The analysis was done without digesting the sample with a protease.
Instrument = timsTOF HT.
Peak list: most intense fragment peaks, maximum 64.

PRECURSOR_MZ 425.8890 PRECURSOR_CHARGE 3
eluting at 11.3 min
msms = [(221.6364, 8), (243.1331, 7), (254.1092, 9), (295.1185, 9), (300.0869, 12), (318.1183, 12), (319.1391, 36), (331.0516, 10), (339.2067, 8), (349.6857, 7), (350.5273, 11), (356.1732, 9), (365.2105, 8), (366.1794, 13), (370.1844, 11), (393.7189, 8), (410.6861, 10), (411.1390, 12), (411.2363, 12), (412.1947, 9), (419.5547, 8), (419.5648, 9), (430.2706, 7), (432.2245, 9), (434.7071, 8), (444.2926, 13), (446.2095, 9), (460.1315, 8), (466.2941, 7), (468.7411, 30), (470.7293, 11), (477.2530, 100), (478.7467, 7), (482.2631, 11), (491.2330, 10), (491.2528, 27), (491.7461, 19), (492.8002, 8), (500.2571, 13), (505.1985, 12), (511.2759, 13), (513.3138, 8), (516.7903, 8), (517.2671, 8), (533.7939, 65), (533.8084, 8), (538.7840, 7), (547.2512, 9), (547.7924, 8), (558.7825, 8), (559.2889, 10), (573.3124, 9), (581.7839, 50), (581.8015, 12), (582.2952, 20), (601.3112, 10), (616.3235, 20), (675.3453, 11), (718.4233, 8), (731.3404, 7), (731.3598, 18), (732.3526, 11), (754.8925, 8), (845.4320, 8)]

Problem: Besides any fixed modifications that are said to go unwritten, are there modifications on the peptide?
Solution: No, nothing to report.

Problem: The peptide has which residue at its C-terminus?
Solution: Tyrosine, symbol Y.

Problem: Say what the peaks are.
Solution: 243.1331: b2; 319.1391: y2; 365.2105: b6²⁺; 432.2245: y3; 517.2671: y8²⁺; 538.7840: b9-H2O²⁺; 547.2512: y4; 547.7924: b9²⁺; 581.7839: y9²⁺; 601.3112: b5; 675.3453: y5

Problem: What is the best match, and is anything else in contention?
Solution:
1. IERAMKDIHY [confident]

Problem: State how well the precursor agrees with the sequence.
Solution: m/z (calc) = 425.8887; error = +0.8 ppm.

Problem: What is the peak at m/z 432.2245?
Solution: The identity of the m/z 432.2245 peak is y3: the last 3 residues (IHY), charge 1+.

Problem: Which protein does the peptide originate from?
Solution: Ribosome maturation protein SBDS (Sbds, P70122), residues 133 to 142.

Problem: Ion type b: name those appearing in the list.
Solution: b2, b5, b6 and b9.